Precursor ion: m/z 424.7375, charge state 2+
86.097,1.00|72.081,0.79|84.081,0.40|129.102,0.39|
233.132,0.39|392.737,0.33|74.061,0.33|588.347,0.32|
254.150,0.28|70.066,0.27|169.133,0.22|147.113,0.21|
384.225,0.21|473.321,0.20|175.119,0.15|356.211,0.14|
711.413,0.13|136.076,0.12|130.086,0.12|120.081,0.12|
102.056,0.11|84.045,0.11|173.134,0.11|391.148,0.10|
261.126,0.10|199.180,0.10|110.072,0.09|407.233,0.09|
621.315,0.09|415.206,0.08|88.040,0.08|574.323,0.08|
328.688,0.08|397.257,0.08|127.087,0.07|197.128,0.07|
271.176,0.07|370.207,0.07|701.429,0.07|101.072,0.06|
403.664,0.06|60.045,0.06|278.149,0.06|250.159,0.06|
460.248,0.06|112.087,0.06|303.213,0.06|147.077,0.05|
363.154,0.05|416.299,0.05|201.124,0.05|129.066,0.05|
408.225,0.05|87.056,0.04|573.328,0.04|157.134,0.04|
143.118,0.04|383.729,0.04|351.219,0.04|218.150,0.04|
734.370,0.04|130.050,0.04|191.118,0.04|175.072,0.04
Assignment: M[+15.9949]LDGLRK (99%)
Mods: oxidation on M1; Formula: C35H65N11O11S; Monoisotopic mass: 847.4586 Da; Share of listed intensity explained: 43%; Bond coverage: 6 of 6; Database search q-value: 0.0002; Protein's organism: Homo sapiens
Peak annotations: imm K-NH3 84.081, imm L/I 86.097, imm D 88.040, imm R-NH3 112.087, y1-H2O 129.102, y1-NH3 130.086, y1 147.113, b2-CH4SO 197.128, a2 233.132, b2 261.126, y2 303.213, y6++ 351.219, parent-CH4SO++ 392.737, y3 416.299, y4 473.321, y5 588.347, y6 701.429

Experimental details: The sample was sourced from Homo sapiens. The protease used was trypsin. Spectra were recorded on Q Exactive HF using HCD fragmentation.